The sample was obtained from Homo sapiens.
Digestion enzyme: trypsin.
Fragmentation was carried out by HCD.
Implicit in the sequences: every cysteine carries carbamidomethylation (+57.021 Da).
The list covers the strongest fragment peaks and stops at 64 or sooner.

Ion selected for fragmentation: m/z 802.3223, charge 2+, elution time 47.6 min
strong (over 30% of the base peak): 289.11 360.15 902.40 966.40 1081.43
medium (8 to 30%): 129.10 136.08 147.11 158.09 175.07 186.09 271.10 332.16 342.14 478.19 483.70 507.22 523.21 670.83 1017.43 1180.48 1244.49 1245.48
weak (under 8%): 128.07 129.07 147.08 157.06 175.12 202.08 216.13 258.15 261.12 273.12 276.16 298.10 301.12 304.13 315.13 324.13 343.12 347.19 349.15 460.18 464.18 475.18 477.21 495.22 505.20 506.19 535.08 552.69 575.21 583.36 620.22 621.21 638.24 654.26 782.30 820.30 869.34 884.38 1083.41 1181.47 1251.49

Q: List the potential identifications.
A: {"SSNAYDPSQM[+15.9949]CAEK": "very strong"}

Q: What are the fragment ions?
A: 129.10 y1-H2O+; 136.08 immonium Y; 147.08 a2+; 147.11 y1+; 157.06 b2-H2O+; 158.09 int NA-CO; 175.07 b2+; 186.09 int NA; 202.08 int SN; 258.15 y2-H2O+; 261.12 a3+; 271.10 b3-H2O+; 273.12 int SNA; 276.16 y2+; 289.11 b3+; 332.16 a4+; 342.14 b4-H2O+; 343.12 b4-NH3+; 347.19 y3+; 349.15 int NAY; 360.15 b4+; 460.18 int PSQM[+15.9949]; 464.18 int NAYD; 483.70 y8++; 495.22 a5+; 505.20 b5-H2O+; 506.19 b5-NH3+; 507.22 y4+; 523.21 b5+; 620.22 b6-H2O+; 621.21 b6-NH3+; 638.24 b6+; 654.26 y5+; 902.40 y8-CH4SO+; 966.40 y8+; 1017.43 y9-CH4SO+; 1081.43 y9+; 1244.49 y10+